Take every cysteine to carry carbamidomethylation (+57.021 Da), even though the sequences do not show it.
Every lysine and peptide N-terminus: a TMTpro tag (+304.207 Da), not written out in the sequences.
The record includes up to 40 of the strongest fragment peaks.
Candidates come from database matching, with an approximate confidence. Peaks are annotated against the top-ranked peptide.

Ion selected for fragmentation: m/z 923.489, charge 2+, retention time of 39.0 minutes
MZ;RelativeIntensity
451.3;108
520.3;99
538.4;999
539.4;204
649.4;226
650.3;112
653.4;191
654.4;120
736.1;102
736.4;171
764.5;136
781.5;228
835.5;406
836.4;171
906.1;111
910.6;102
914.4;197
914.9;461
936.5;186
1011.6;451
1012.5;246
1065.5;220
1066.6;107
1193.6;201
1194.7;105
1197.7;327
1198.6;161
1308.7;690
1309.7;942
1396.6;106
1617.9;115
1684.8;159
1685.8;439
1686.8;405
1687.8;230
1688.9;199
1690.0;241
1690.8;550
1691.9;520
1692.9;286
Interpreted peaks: 538.4 is y2; 1309.7 is y9-NH3; 1308.7 is b9; 914.9 is p-H2O++; 1011.6 is y6; 835.5 is b5; 1197.7 is y8; 1012.5 is y6 iso1; 781.5 is y4; 649.4 is b3; 1065.5 is b7; 539.4 is y2 iso1; 1193.6 is b8; 653.4 is y3; 936.5 is b6; 836.4 is b5 iso1; 736.4 is b4; 1198.6 is y8 iso1; 764.5 is y4-NH3; 650.3 is b3 iso1; 451.3 is y1; 1066.6 is b7 iso1; 1194.7 is b8 iso1; 910.6 is y5; 520.3 is b2
Best hit: SQESVTEQDSK, near certain, 99%
Theoretical neutral mass: 1844.9613 Da
Measured neutral mass: 1844.963 Da
Cleavage: one end was not made by the enzyme

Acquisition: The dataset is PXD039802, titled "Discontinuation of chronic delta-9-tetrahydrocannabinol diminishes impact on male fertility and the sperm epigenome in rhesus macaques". The biological material was derived from Macaca mulatta. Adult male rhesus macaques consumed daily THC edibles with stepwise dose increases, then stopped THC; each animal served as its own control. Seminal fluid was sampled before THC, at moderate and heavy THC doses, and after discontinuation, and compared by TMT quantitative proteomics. The sample: run type: fraction series; material: seminal fluid; mixed conditions: pre-THC, moderate THC, heavy THC and post-discontinuation samples plus pooled reference. The proteins were cleaved with trypsin. Spectrometer: Orbitrap Fusion. Fragments were measured at unit resolution, so match them within 0.5 m/z.